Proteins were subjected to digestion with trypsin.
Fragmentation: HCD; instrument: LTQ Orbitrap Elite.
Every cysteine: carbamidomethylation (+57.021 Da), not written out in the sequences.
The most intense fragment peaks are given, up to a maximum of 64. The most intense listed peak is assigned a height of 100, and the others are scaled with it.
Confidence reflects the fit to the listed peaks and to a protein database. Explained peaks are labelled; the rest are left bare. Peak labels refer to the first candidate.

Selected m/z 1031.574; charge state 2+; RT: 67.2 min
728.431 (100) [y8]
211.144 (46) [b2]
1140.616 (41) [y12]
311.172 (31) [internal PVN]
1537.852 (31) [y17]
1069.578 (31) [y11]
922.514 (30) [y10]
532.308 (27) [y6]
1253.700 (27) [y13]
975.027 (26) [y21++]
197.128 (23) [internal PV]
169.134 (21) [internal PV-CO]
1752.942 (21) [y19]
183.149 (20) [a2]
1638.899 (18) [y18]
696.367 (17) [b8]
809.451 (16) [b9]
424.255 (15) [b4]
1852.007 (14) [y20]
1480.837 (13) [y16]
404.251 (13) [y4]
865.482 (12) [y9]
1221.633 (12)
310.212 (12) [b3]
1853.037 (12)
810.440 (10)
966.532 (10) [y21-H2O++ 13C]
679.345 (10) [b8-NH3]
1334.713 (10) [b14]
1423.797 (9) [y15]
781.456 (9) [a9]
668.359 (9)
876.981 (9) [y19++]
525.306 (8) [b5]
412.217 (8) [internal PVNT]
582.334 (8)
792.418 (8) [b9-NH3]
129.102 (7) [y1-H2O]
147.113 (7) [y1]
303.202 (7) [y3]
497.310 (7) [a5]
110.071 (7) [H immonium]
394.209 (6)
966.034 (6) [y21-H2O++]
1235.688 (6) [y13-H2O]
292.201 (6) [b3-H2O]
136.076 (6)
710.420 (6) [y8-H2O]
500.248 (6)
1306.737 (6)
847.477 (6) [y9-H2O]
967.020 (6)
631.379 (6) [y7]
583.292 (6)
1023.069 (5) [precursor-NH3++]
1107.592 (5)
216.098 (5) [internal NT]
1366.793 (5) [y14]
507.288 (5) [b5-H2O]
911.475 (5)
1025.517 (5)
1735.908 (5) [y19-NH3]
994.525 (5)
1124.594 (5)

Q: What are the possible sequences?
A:
  IPVNTGGGLLAFGHPVGATGVK 99%